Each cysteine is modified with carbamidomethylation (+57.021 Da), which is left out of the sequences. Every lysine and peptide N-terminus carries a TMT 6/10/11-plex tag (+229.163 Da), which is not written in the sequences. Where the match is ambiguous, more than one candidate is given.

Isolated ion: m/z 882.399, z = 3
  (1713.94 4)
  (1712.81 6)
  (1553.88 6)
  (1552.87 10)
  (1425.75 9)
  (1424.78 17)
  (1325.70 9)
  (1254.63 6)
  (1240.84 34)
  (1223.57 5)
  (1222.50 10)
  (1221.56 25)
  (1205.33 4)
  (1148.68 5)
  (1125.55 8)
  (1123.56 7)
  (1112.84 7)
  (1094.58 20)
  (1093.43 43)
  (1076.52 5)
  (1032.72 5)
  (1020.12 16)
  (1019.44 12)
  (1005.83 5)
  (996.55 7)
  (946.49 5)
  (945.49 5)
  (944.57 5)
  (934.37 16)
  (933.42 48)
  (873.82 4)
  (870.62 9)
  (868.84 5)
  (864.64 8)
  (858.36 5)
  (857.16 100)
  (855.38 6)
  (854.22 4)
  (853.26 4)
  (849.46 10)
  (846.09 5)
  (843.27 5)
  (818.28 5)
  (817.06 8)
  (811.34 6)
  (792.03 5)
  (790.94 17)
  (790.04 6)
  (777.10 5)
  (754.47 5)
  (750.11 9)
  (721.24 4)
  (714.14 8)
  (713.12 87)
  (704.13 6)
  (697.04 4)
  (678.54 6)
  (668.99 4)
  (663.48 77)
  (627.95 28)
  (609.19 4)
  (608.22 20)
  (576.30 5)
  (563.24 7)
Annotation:
| m/z | ion |
|---|---|
| 608.22 | y6 |
| 721.24 | y7 |
| 933.42 | y9 |
| 1093.43 | y10 |
| 1221.56 | y11 |
| 576.30 | b3 |
| 663.48 | b4 |
| 849.46 | b5 |
| 996.55 | b6 |
| 1125.55 | b7 |
| 1254.63 | b8 |
| 627.95 | b8^2+ |
| 1325.70 | b9 |
| 1424.78 | b10 |
| 713.12 | b10^2+ |
| 1552.87 | b11 |
| 777.10 | b11^2+ |
| 1712.81 | b12 |
| 857.16 | b12^2+ |
| 1019.44 | b15^2+ |
| 1205.33 | b19^2+ |
| 1240.84 | b20^2+ |
| 609.19 | y6 isotope |
| 934.37 | y9 isotope |
| 1094.58 | y10 isotope |
| 1222.50 | y11 isotope |
| 1425.75 | b10 isotope |
| 1553.88 | b11 isotope |
| 1713.94 | b12 isotope |
What it could be:
1. QFASWFEEAVQCPDIGEANAM[Oxidation] (very high, 99%)
Modifications: oxidation on M21 | Elemental formula: C113[13C]4H170N27[15N]O38S2 | Share of listed intensity explained: 74% | Source protein: Pyridoxine-5'-phosphate oxidase (Pnpo, O88794) | Residues: 61-81 | Taxon: Rattus norvegicus | Precursor neutral mass: 2644.175 Da | Specificity: one end was not made by the enzyme

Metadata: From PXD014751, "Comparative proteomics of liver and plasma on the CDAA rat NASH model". The specimen is from Rattus norvegicus. The sample: strain: Han Wistar (RjHan:WI); time: 12 weeks on diet; diet: CDAA and CSAA animals mixed in one TMT plex. Cleaved with trypsin. For these measurements the instrument was Orbitrap Fusion Lumos and fragmentation was done by CID. Low-resolution MS/MS; allow 0.5 m/z on fragment masses.